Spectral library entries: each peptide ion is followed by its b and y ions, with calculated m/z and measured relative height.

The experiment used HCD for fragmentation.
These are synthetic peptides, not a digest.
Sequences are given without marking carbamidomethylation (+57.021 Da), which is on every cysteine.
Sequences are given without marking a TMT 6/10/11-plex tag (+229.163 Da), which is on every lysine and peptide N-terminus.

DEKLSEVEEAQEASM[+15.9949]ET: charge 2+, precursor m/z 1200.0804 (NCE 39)
120.066 = 2% = y1
345.197 = 23% = b1
396.144 = 5% = y3
474.240 = 11% = b2
483.176 = 2% = y4
694.887 = 72% = b8++
759.409 = 100% = b9++
794.927 = 55% = b10++
831.498 = 21% = b3
858.956 = 35% = b11++
923.478 = 23% = b12++
944.582 = 12% = b4
958.996 = 7% = b13++
1002.512 = 3% = b14++
1031.614 = 8% = b5
1160.656 = 23% = b6
1259.725 = 11% = b7
1388.767 = 11% = b8
1517.810 = 10% = b9
1588.847 = 6% = b10
1716.906 = 3% = b11

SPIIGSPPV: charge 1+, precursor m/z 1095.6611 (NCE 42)
215.139 = 87% = y2
312.192 = 46% = y3
317.202 = 100% = b1
414.255 = 16% = b2
527.339 = 74% = b3
640.423 = 26% = b4
697.445 = 28% = b5
784.477 = 4% = b6

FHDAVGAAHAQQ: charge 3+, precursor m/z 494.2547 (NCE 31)
147.076 = 8% = y1
257.652 = 25% = b2++
275.135 = 2% = y2
315.166 = 100% = b3++
346.172 = 1% = y3
350.684 = 64% = b4++
391.201 = 1% = y8++
400.219 = 5% = b5++
428.729 = 5% = b6++
464.248 = 5% = b7++
483.231 = 6% = y4
484.233 = 3% = y10++
499.766 = 4% = b8++
514.298 = 9% = b2
554.268 = 4% = y5
568.296 = 3% = b9++
625.305 = 2% = y6
629.324 = 9% = b3
682.327 = 24% = y7
700.362 = 11% = b4
781.395 = 5% = y8
852.432 = 2% = y9
998.526 = 4% = b8

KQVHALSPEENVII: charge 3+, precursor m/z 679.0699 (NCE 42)
132.102 = 2% = y1
245.186 = 10% = y2
294.218 = 2% = b1++
344.254 = 2% = y3
358.247 = 7% = b2++
407.781 = 19% = b3++
476.311 = 90% = b4++
511.829 = 100% = b5++
568.371 = 61% = b6++
587.428 = 10% = b1
611.887 = 63% = b7++
660.414 = 4% = b8++
715.487 = 10% = b2
724.935 = 20% = b9++
789.456 = 12% = b10++
814.555 = 11% = b3
846.478 = 9% = b11++
951.614 = 10% = b4
1022.651 = 7% = b5
1135.735 = 5% = b6
1222.767 = 4% = b7

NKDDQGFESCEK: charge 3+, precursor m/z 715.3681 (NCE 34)
344.213 = 2% = b1
351.239 = 3% = b2++
376.276 = 17% = y1
408.753 = 40% = b3++
466.266 = 100% = b4++
505.318 = 10% = y2
530.295 = 14% = b5++
558.806 = 18% = b6++
632.340 = 17% = b7++
665.349 = 13% = y3
696.862 = 33% = b8++
740.378 = 8% = b9++
752.381 = 25% = y4
816.498 = 3% = b3
820.393 = 2% = b10++
881.424 = 12% = y5
884.914 = 3% = b11++
900.946 = 3% = y11++
931.525 = 3% = b4
1028.492 = 3% = y6
1085.513 = 5% = y7
1213.572 = 9% = y8
1328.599 = 4% = y9

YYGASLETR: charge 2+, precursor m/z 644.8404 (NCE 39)
175.119 = 42% = y1
276.167 = 100% = y2
393.234 = 33% = b1
405.209 = 3% = y3
518.293 = 3% = y4
556.297 = 11% = b2
605.325 = 4% = y5
613.318 = 13% = b3
676.362 = 2% = y6
684.355 = 19% = b4
733.384 = 13% = y7
771.387 = 35% = b5
884.472 = 12% = b6
896.447 = 18% = y8
1013.514 = 17% = b7